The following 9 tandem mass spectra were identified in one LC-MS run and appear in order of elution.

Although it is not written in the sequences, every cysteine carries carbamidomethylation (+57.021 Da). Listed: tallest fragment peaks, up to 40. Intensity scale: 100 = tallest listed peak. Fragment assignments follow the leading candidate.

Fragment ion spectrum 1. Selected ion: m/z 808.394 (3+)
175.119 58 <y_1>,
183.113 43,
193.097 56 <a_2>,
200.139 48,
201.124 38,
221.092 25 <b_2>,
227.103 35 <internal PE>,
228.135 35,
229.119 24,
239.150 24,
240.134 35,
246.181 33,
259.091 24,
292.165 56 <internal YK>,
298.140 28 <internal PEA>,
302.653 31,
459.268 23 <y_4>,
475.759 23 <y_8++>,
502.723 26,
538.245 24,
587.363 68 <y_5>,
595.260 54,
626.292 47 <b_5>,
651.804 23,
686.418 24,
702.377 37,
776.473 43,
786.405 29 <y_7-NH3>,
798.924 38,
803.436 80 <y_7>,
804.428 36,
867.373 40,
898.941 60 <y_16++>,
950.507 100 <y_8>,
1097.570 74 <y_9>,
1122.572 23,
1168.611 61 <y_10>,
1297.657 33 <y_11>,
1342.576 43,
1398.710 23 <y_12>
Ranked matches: {"GYYKNPEATTEAFFTDKNGLR as its M+1 isotope": "99%"}
Molecular formula: C109H160N28O35; Share of listed intensity explained: 54%

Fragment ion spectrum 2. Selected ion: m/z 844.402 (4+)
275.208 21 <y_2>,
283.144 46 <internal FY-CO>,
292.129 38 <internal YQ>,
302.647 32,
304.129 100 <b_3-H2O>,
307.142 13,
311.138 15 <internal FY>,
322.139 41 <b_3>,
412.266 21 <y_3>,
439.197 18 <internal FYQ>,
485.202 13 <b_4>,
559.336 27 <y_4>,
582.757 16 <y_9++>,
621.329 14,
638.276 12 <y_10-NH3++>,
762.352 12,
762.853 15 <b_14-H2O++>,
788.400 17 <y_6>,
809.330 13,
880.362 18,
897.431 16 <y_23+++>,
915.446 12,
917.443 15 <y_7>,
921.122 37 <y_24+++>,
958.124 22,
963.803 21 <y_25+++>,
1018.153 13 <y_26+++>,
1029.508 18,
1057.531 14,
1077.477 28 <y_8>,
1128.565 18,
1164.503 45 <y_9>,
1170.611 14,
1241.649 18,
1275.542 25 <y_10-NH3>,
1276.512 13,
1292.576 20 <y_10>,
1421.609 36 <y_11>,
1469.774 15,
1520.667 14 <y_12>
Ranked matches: {"SSFYQAGTSSWRPSVVLVEQSCENDFHKK as its M+1 isotope": "95%"}
Molecular formula: C148H221N41O48S; Share of listed intensity explained: 73%

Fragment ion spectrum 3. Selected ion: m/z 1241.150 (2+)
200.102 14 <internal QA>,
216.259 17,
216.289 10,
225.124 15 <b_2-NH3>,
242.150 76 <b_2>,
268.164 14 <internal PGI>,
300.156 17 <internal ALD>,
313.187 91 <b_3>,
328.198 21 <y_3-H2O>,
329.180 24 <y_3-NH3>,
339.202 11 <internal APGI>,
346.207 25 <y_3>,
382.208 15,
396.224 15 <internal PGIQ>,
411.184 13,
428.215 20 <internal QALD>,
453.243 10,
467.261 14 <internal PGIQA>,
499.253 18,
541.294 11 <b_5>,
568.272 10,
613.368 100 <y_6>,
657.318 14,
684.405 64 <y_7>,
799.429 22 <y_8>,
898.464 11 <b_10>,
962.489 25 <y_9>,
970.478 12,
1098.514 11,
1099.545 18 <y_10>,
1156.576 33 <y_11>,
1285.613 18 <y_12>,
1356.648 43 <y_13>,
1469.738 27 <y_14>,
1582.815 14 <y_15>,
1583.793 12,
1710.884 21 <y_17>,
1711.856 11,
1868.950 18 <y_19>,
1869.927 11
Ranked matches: {"IQALDASAGALLAEGHYDAPGIQAK as its M+1 isotope": "99%"}
Molecular formula: C109H174N30O36; Share of listed intensity explained: 83%

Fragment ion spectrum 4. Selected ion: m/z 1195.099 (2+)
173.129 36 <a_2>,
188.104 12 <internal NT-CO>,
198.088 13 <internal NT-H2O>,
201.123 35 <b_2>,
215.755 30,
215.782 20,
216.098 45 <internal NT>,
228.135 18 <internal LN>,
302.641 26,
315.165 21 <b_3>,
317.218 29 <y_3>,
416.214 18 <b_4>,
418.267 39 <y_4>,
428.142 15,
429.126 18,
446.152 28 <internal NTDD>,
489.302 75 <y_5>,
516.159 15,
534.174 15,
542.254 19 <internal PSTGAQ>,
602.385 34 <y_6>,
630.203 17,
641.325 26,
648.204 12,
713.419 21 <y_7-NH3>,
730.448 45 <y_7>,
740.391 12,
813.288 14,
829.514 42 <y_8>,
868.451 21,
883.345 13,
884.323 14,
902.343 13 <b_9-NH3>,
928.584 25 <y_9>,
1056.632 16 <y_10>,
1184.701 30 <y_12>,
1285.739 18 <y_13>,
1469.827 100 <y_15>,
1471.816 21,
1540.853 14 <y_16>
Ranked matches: {"SLNTDDSDAPSTGAQVVQIATGLK as its M+1 isotope": "99%"}
Molecular formula: C99H166N28O40; Share of listed intensity explained: 72%

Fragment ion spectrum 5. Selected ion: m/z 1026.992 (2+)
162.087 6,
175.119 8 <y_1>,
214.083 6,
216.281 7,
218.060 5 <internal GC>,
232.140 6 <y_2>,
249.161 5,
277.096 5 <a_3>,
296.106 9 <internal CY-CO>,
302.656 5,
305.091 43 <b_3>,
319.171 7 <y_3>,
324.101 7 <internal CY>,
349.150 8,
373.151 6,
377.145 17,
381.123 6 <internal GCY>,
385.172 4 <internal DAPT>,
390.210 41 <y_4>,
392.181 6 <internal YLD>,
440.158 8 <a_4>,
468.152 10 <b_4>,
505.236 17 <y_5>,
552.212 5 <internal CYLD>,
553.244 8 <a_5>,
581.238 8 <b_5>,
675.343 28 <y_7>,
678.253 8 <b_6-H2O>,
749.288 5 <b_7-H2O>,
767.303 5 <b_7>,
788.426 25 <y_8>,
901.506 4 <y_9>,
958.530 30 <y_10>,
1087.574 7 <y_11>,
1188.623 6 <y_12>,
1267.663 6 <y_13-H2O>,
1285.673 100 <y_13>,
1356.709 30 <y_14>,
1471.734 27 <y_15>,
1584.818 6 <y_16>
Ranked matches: {"SGCYLDAPTEGILGLDASGR as its M+1 isotope": "99%"}
Molecular formula: C86H138N24O32S; Share of listed intensity explained: 89%

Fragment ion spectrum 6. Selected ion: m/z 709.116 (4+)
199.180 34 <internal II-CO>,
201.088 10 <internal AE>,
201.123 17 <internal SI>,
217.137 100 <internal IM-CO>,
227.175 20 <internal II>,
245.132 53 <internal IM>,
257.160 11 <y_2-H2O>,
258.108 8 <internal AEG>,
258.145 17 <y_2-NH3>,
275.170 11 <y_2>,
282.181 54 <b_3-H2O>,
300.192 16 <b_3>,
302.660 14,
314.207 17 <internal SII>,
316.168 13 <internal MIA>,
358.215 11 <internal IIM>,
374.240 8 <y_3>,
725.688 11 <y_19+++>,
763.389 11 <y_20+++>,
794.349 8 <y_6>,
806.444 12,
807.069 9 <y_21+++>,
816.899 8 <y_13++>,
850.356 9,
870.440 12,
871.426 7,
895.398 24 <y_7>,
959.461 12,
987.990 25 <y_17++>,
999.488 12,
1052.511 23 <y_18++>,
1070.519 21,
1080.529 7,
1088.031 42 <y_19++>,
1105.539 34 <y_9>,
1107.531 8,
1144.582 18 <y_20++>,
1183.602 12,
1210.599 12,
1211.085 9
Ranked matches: {"VSIIMIAEGAVDRENKPITCEMVQK as its M+2 isotope": "99%"}
Molecular formula: C120H207N33O39S3; Share of listed intensity explained: 81%

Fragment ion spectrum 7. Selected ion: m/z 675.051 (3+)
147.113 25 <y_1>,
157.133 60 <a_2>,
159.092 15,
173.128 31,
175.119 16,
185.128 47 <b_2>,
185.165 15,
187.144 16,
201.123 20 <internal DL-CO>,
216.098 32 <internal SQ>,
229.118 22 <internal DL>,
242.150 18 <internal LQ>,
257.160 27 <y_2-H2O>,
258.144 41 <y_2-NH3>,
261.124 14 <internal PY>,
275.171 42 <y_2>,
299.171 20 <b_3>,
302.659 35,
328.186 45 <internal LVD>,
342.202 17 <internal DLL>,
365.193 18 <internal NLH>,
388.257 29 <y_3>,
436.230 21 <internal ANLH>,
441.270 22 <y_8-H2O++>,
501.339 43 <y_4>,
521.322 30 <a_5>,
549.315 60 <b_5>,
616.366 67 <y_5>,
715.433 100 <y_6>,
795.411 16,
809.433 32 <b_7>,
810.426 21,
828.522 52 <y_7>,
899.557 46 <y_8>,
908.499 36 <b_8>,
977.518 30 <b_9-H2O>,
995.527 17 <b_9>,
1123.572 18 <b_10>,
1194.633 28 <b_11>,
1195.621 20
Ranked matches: {"IANLHPYVSQALVDLLQK as its M+1 isotope": "99%"}
Molecular formula: C93H152N24O26; Share of listed intensity explained: 85%

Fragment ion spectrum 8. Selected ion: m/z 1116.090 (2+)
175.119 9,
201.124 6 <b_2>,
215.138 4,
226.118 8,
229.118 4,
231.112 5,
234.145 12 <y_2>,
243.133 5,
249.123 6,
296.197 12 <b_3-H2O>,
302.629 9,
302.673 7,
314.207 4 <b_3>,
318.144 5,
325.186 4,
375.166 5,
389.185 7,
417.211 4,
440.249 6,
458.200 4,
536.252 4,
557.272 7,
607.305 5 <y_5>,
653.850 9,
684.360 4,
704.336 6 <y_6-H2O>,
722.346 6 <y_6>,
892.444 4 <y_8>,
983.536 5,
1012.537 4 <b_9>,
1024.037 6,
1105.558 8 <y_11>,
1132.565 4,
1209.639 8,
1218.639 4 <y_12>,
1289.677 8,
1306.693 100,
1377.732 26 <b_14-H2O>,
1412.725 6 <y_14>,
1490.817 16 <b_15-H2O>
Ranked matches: {"VTIVEYLGHIGGVGIDMEISK as its M+1 isotope": "90%", "FTFSASVLAPPEVTVLMGAHR as its M+1 isotope": "5%"}
Molecular formula: C100H164N24O31S; Share of listed intensity explained: 32%

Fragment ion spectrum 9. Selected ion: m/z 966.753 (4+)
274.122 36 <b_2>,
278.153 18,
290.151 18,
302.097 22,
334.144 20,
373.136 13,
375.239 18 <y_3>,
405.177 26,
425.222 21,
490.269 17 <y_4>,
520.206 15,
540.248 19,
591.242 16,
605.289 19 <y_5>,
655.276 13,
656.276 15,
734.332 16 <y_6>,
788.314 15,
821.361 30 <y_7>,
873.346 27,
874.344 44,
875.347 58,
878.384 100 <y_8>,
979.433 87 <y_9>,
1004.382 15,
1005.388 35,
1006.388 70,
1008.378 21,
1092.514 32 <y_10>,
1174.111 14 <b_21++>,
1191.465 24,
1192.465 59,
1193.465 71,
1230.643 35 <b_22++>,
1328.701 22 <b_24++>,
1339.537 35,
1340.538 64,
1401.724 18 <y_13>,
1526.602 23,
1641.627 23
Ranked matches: {"LCVQVLEGHVQNVTALAFHTELPVILTGSEDDTVR as its M+3 isotope": "90%"}
Molecular formula: C169H274N46O55S; Share of listed intensity explained: 36%

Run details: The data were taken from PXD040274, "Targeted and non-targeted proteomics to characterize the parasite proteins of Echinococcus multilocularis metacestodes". Sample organism: Echinococcus multilocularis. Sample details: material: metacestode vesicle tissue; method: nanoLC C18, Q Exactive, data-dependent label-free. The digest was prepared with trypsin. How were the ions fragmented? By HCD.